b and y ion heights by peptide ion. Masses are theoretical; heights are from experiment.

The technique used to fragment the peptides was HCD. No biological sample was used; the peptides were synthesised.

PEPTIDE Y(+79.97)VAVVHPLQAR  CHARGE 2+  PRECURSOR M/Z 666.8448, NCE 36
175.12 (7%) "y1"
246.16 (4%) "y2"
292.68 (2%) "y5²⁺"
343.11 (53%) "b2"
361.21 (16%) "y6²⁺"
374.21 (3%) "y3"
410.74 (3%) "y7²⁺"
414.14 (49%) "b3"
460.28 (4%) "y8²⁺"
487.30 (5%) "y4"
495.80 (8%) "y9²⁺"
513.21 (14%) "b4"
545.33 (2%) "y10²⁺"
584.35 (100%) "y5"
612.28 (2%) "b5"
721.41 (56%) "y6"
749.34 (4%) "b6"
820.48 (46%) "y7"
919.55 (16%) "y8"
990.58 (25%) "y9"

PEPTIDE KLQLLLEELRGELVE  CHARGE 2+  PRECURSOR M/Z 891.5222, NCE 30
148.06 (8%) "y1"
242.19 (15%) "b2"
247.13 (13%) "y2"
360.21 (3%) "y3"
370.24 (23%) "b3"
483.33 (27%) "b4"
546.28 (2%) "y5"
596.41 (41%) "b5"
618.89 (8%) "b10²⁺"
647.40 (2%) "b11²⁺"
702.38 (13%) "y6"
709.50 (25%) "b6"
711.92 (37%) "b12²⁺"
768.46 (79%) "b13²⁺"
770.93 (3%) "y13²⁺"
815.46 (21%) "y7"
818.00 (100%) "b14²⁺"
838.54 (10%) "b7"
944.50 (22%) "y8"
967.58 (8%) "b8"
1073.55 (46%) "y9"
1080.67 (4%) "b9"
1186.63 (63%) "y10"
1236.77 (6%) "b10"
1299.72 (38%) "y11"
1412.80 (17%) "y12"
1422.83 (3%) "b12"
1540.86 (5%) "y13"

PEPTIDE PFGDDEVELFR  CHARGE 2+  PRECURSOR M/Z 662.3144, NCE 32
175.12 (16%) "y1"
245.13 (31%) "b2"
302.15 (9%) "b3"
322.19 (7%) "y2"
417.18 (10%) "b4"
435.27 (13%) "y3"
532.20 (8%) "b5"
564.31 (14%) "y4"
661.25 (2%) "b6"
663.38 (17%) "y5"
792.43 (22%) "y6"
907.45 (24%) "y7"
1022.48 (14%) "y8"
1079.50 (100%) "y9"
1226.57 (58%) "y10"

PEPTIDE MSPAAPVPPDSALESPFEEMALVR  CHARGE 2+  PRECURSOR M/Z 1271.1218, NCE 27
175.12 (4%) "y1"
274.19 (1%) "y2"
316.13 (1%) "b3"
387.17 (6%) "b4"
387.27 (1%) "y3"
458.21 (27%) "b5"
555.26 (5%) "b6"
589.35 (1%) "y5"
654.33 (27%) "b7"
718.39 (2%) "y6"
751.38 (2%) "b8"
944.46 (100%) "y17²⁺"
994.50 (1%) "y8"
1042.52 (19%) "y19²⁺"
1078.04 (10%) "y20²⁺"
1091.56 (4%) "y9"
1121.53 (1%) "b12"
1162.09 (19%) "y22²⁺"
1178.59 (6%) "y10"
1307.63 (3%) "y11"
1363.66 (1%) "b14"
1420.71 (2%) "y12"
1491.75 (2%) "y13"
1578.78 (3%) "y14"
1694.81 (1%) "b17"
1790.86 (2%) "y16"
1887.92 (28%) "y17"

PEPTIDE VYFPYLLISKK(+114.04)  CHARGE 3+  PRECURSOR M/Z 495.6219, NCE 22
261.16 (3%) "y1"
263.14 (34%) "b2"
295.19 (8%) "y4²⁺"
351.73 (8%) "y5²⁺"
389.25 (4%) "y2"
410.21 (9%) "b3"
476.28 (30%) "y3"
489.80 (1%) "y7²⁺"
507.26 (2%) "b4"
538.33 (49%) "y8²⁺"
589.37 (38%) "y4"
611.86 (100%) "y9²⁺"
612.85 (18%) "b10²⁺"
670.32 (13%) "b5"
693.40 (9%) "y10²⁺"
702.45 (20%) "y5"
783.41 (26%) "b6"
815.53 (6%) "y6"
896.49 (10%) "b7"
978.60 (2%) "y7"
1075.65 (2%) "y8"

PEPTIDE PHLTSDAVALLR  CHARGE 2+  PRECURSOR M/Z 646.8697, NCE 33
175.12 (8%) "y1"
235.12 (100%) "b2"
288.20 (1%) "y2"
348.20 (11%) "b3"
449.25 (2%) "b4"
472.32 (3%) "y4"
571.39 (2%) "y5"
598.34 (28%) "y11²⁺"
642.43 (15%) "y6"
651.31 (2%) "b6"
757.46 (4%) "y7"
844.49 (15%) "y8"
945.54 (57%) "y9"
1058.62 (59%) "y10"
1195.68 (3%) "y11"

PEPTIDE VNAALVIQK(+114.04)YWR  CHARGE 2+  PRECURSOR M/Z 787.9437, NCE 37
175.12 (28%) "y1"
214.12 (63%) "b2"
285.16 (70%) "b3"
356.19 (15%) "b4"
361.20 (13%) "y2"
469.28 (15%) "b5"
524.26 (15%) "y3"
766.40 (13%) "y4"
894.46 (39%) "y5"
1007.54 (100%) "y6"
1106.61 (79%) "y7"
1219.69 (54%) "y8"
1290.73 (20%) "y9"
1361.77 (20%) "y10"

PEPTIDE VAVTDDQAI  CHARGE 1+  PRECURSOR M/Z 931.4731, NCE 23
270.18 (4%) "b3"
331.20 (6%) "y3"
371.23 (3%) "b4"
446.22 (3%) "y4"
486.26 (12%) "b5"
561.25 (6%) "y5"
601.28 (20%) "b6"
662.30 (30%) "y6"
729.34 (54%) "b7"
761.37 (19%) "y7"
800.38 (100%) "b8"

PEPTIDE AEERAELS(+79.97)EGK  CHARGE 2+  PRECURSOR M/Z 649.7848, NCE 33
147.11 (32%) "y1"
201.09 (11%) "b2"
204.13 (100%) "y2"
333.18 (6%) "y3"
486.23 (9%) "b4"
557.27 (6%) "b5"
686.31 (47%) "b6"
799.39 (21%) "b7"
969.44 (13%) "y8"

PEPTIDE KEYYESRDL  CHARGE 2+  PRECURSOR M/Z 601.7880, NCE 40
258.14 (15%) "b2"
421.21 (8%) "b3"
490.26 (56%) "y4"
536.24 (4%) "b8²⁺"
584.27 (4%) "b4"
619.30 (28%) "y5"
782.37 (55%) "y6"
945.43 (100%) "y7"
1074.47 (65%) "y8"

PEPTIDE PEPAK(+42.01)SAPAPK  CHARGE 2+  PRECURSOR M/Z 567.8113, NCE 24
227.10 (30%) "b2"
244.17 (6%) "y2"
395.19 (1%) "b4"
412.26 (3%) "y4"
454.76 (100%) "y9²⁺"
483.29 (2%) "y5"
519.28 (2%) "y10²⁺"
565.30 (3%) "b5"
570.32 (6%) "y6"
723.37 (2%) "b7"
740.43 (3%) "y7"
811.47 (2%) "y8"
891.46 (3%) "b9"
908.52 (54%) "y9"
1037.56 (2%) "y10"

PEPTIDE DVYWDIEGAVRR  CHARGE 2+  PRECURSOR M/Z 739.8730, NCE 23
175.12 (12%) "y1"
215.10 (3%) "b2"
378.17 (7%) "b3"
400.74 (64%) "y7²⁺"
551.29 (3%) "y9²⁺"
558.35 (25%) "y5"
632.83 (12%) "y10²⁺"
679.27 (11%) "b5"
682.36 (100%) "y11²⁺"
792.36 (6%) "b6"
800.47 (15%) "y7"
915.50 (4%) "y8"
921.40 (9%) "b7"
1304.63 (11%) "b11"

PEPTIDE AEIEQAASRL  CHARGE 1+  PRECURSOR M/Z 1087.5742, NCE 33
201.09 (35%) "b2"
314.17 (30%) "b3"
375.24 (10%) "y3"
443.21 (45%) "b4"
517.31 (20%) "y5"
571.27 (35%) "b5"
642.31 (45%) "b6"
645.37 (100%) "y6"
713.35 (20%) "b7"
774.41 (30%) "y7"
887.49 (85%) "y8"
956.48 (70%) "b9"

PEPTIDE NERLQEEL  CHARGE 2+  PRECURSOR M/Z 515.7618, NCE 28
132.10 (53%) "y1"
244.09 (8%) "b2"
261.14 (8%) "y2"
321.17 (10%) "b5²⁺"
385.69 (21%) "b6²⁺"
390.19 (4%) "y3"
400.19 (16%) "b3"
450.21 (13%) "b7²⁺"
513.28 (20%) "b4"
518.25 (2%) "y4"
641.34 (74%) "b5"
770.38 (100%) "b6"
787.43 (16%) "y6"
899.42 (82%) "b7"
916.47 (4%) "y7"